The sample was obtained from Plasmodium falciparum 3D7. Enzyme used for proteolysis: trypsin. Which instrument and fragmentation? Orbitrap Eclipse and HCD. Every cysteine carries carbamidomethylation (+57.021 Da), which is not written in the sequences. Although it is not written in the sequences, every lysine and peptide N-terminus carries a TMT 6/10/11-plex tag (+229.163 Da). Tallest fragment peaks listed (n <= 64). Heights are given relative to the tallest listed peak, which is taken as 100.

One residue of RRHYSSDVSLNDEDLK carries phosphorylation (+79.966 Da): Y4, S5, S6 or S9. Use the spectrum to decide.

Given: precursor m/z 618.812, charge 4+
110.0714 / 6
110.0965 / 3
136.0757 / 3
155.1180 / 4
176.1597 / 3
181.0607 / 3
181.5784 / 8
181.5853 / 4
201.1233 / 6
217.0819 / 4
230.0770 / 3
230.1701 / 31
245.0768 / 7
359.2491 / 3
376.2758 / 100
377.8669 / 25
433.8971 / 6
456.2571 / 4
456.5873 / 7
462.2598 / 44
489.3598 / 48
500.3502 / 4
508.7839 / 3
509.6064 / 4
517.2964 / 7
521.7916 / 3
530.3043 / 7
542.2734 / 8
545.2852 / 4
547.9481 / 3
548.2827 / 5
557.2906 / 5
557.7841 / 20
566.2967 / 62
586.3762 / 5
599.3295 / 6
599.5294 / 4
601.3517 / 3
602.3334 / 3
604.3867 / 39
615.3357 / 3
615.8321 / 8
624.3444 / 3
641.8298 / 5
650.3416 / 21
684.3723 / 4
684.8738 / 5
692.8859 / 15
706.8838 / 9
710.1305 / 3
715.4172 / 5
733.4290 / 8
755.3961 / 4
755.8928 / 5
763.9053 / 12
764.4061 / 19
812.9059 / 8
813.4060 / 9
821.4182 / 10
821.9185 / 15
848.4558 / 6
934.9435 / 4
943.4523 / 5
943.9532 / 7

With the modification at S9, the peptide reads RRHYSSDVS(ph)LNDEDLK. Localization to S9 is in line with b7+++ at 377.8669, b7++ at 566.2967 and b8++ at 615.8321; localization to S6 is not. A fit to b7+++ at 377.8669, b7++ at 566.2967 and b8++ at 615.8321 is obtained with S9 and not with S5. S9 fits b7+++ at 377.8669, b7++ at 566.2967 and b8++ at 615.8321; the alternative, Y4, fails to.

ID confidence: secure, 98%
Annotated peaks: y1+ +K = 376.2758, y2+ +L = 489.3598, y3+ +D = 604.3867, y4+ +E = 733.4290, y5+ +D = 848.4558, b6++ = 508.7839, b7++ +D = 566.2967, b7+++ = 377.8669, b8++ +V = 615.8321, y1-NH3+ = 359.2491, y3-H2O+ = 586.3762, y4-H2O+ = 715.4172, b5-H2O++ = 456.2571, b7-H2O++ = 557.2906, b7-NH3++ = 557.7841, b9-H3PO4++ = 650.3416, b10-H3PO4++ = 706.8838, b11-H3PO4++ = 763.9053, b12-H3PO4++ = 821.4182, b14-H3PO4++ = 943.4523, int DE-CO = 217.0819, int ND = 230.0770, int DE = 245.0768, H immonium = 110.0714, Y immonium = 136.0757, whole tag = 230.1701, b11-H3PO4++ M+1 = 764.4061, b12-H3PO4++ M+1 = 821.9185, b14-H3PO4++ M+1 = 943.9532